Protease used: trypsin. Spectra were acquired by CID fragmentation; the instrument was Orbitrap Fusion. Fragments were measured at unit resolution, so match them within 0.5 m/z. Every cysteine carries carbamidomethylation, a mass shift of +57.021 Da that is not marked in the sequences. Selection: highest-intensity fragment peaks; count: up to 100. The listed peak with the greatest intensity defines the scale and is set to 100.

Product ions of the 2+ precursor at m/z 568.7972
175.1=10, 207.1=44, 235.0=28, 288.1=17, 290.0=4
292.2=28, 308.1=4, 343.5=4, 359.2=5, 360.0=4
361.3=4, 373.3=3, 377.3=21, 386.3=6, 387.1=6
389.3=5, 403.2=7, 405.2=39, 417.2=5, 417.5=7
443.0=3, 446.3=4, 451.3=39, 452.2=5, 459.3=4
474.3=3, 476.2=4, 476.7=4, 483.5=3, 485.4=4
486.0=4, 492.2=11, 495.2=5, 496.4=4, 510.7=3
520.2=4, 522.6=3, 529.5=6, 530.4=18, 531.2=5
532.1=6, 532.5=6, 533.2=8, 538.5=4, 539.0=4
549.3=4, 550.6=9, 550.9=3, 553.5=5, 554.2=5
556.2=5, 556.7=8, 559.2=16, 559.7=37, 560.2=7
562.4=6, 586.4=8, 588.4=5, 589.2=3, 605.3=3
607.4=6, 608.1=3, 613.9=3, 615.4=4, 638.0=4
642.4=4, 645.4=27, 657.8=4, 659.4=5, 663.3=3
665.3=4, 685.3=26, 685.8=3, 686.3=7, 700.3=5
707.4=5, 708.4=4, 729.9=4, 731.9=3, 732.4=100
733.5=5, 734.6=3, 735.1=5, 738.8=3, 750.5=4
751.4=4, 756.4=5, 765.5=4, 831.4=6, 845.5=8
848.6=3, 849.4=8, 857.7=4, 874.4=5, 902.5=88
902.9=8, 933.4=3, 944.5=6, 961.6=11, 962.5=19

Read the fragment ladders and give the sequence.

Precursor record: m/z 568.7972 | charge 2+ | neutral mass 1135.580 Da.

y series, read from the C-terminus, beginning at water plus a proton (19.018):
y1 175.1: +156.1 = R
y2 288.1: +113.0 = L/I
y4 530.4: +242.3 = a gap (could be E + L/I, or K/Q + N, in either order)
y5 645.4: +115.0 = D
y6 732.4: +87.0 = S
y7 845.5: +113.1 = L/I
y8 902.5: +57.0 = G
What is left from the last y ion to MH+: 234.1 = a gap (could be A + Y, or F + S, or H + P, or M(+15.99) + S, in either order)

The b series goes from the N-terminus, and its starting value is a proton (1.007):
b2 235.0: +234.0 = a gap (could be A + Y, or F + S, or H + P, or M(+15.99) + S, in either order)
b3 292.2: +57.2 = G
b4 405.2: +113.0 = L/I
b5 492.2: +87.0 = S
b6 607.4: +115.2 = D
b8 849.4: +242.0 = a gap (could be E + L/I, or K/Q + N, in either order)
b9 962.5: +113.1 = L/I
Step from the last b ion to MH+ less water: 156.1 = R

From these steps alone: <gap 234.0>GLSD<gap 242.0>LR. Mass does not tell L from I, so L stands for either.

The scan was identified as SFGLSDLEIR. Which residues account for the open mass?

234.0 Da is SF, whose residues add up to 234.100.
242.0 Da is LE, whose residues add up to 242.127.
Peptide mass: 1135.587 Da (calculated).

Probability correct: 99%
Ions assigned: 175.1: y1, 288.1: y2, 530.4: y4, 645.4: y5, 732.4: y6, 845.5: y7, 902.5: y8, 235.0: b2, 292.2: b3, 405.2: b4, 492.2: b5, 607.4: b6, 849.4: b8, 962.5: b9, 474.3: b5-H2O, 831.4: b8-H2O, 944.5: b9-H2O, 207.1: a2, 377.3: a4, 559.7: precursor-H2O++, 531.2: y4 M+1, 733.5: y6 M+1